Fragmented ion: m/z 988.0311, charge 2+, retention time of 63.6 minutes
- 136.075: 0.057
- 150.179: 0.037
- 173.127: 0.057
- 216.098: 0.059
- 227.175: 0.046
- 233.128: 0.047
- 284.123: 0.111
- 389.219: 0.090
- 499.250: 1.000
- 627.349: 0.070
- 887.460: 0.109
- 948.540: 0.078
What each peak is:
  499.25 y5
  627.35 y6
  887.46 y8
  216.10 NT internal
  227.18 LL internal
  389.22 PYK internal
  136.08 imm Y
Assignment: VNTFSALLLEPYKPPSAQ - 60%
Precursor neutral mass: 1974.048 Da

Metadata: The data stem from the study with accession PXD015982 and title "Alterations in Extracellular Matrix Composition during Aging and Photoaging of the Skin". Material from Homo sapiens was analysed. Sample details: material: skin, hip; extract: cellular fraction (NaCl/CHAPS). The proteins underwent trypsin digestion. MS/MS acquired on LTQ Orbitrap Velos.